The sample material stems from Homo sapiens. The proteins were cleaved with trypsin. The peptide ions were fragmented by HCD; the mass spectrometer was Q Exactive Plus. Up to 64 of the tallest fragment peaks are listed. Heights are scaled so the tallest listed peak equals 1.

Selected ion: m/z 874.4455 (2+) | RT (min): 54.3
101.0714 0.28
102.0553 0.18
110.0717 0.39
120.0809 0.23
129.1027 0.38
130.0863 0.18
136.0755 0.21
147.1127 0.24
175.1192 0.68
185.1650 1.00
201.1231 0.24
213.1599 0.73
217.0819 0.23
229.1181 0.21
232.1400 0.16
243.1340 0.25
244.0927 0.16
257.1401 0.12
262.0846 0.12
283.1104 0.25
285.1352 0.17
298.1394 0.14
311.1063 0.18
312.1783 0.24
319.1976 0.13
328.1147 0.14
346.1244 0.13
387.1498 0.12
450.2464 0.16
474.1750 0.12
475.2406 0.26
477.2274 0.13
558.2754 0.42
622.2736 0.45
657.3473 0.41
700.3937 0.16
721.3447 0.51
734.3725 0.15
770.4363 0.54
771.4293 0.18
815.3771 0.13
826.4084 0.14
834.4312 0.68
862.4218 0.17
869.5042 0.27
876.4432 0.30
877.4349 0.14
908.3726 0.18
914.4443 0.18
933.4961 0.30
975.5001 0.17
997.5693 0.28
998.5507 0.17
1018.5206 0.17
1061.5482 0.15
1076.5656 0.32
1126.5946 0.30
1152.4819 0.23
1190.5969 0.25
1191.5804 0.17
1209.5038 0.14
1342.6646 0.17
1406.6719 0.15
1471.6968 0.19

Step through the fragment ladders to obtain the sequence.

The 2+ precursor ion, m/z 874.4455, has neutral mass 1746.876 Da.

y ions in order from the C-terminus, measured from water plus a proton (19.018):
y1 175.1192: +156.1014 = R
y2 312.1783: +137.0591 = H
y3 475.2406: +163.0623 = Y
y4 622.2736: +147.0330 = M(+15.99)
y5 721.3447: +99.0711 = V
y6 834.4312: +113.0865 = L/I
y7 933.4961: +99.0649 = V
y8 1061.5482: +128.0521 = Q
y9 1190.5969: +129.0487 = E
y11 1406.6719: +216.0750 = a mass that would fit D + T, or E + S
Between the last y ion and the whole peptide (MH+): 341.21 = a stretch that the mass alone does not identify

b ladder (N-terminus first), start = proton (1.007):
b2 213.1599: +212.1526 = a mass that would fit L/I + V
b 558.2754: +345.1155 = a stretch that the mass alone does not identify
b 815.3771: +257.1017 = a mass that would fit A + W, or C(+57.02) + P, or E + Q
b 914.4443: +99.0672 = V
b 1126.5946: +212.1503 = a mass that would fit L/I + V

Between the cleavages of b 213.1599 and y 1406.6719, by the precursor mass: 129.06 = E

That gives {212.1526}E{216.0750}EQVLVM(+15.99)YHR; these steps do not settle the rest. Mass does not tell L from I, so L stands for either.

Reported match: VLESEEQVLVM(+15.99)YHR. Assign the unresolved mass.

212.1526 Da is VL, whose residues add up to 212.152.
216.0750 Da is SE, whose residues add up to 216.075.
The whole peptide comes to 1746.861 Da, against 1746.876 measured.

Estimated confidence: fairly high
Peak identities:
101.07 → Q immonium
102.06 → E immonium
110.07 → H immonium
136.08 → Y immonium
175.12 → y(1)
185.17 → a(2)
213.16 → b(2)
217.08 → ES internal
243.13 → LE internal
283.11 → M(+15.99)Y-CO internal
311.11 → M(+15.99)Y internal
312.18 → y(2)
328.11 → ESE-H2O internal
346.12 → ESE internal
387.15 → EEQ internal
475.24 → y(3)
558.28 → b(5)
622.27 → y(4)
657.35 → y(5)-CH4SO
721.34 → y(5)
815.38 → b(7)
834.43 → y(6)
869.50 → y(7)-CH4SO
914.44 → b(8)
933.50 → y(7)
1061.55 → y(8)
1126.59 → b(10)
1190.60 → y(9)
1342.66 → y(11)-CH4SO
1406.67 → y(11)